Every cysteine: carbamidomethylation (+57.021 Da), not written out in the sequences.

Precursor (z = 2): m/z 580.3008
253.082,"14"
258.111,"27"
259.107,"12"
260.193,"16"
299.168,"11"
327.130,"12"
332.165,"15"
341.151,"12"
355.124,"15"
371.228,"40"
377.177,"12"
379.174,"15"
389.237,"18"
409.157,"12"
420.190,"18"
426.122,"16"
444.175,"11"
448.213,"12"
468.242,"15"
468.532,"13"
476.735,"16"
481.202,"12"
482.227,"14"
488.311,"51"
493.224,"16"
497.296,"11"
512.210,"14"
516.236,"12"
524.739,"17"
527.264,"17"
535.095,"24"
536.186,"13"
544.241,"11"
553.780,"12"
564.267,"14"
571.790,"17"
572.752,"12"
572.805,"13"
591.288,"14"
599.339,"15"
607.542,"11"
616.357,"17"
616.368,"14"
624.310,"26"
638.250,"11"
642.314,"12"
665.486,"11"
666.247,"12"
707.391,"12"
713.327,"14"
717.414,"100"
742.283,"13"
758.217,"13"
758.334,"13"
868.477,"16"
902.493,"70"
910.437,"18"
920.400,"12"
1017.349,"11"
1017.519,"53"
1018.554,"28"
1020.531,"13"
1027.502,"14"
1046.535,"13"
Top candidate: AADGQTQVEIK
Certainty: confident
Modifications: none; Elemental formula: C48H82N14O19; Mass error: -0.9 ppm; Backbone bonds with an ion: 7 of 10; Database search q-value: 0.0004; Protein: Stress-70 protein, mitochondrial (HSPA9, P38646); Residues: 475-485; Species: Homo sapiens; Neutral mass: 1158.587 Da; Specificity: one end was not made by the enzyme
Assigned peaks:
258.111 → b3
260.193 → y2
371.228 → y3-H2O
389.237 → y3
488.311 → y4
544.241 → b6
571.790 → precursor-NH3²⁺
599.339 → y5-NH3
616.368 → y5
717.414 → y6
902.493 → y8
1017.519 → y9

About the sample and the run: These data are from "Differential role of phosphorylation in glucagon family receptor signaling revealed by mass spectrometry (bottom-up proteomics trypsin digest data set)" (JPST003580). The sample derives from Homo sapiens. Sample details: strain: FreeStyle 293-F; material: cells; treatment: glucagon (1-29); dose: 1 µM; time: 10 min. Enzymatic digestion was performed using trypsin.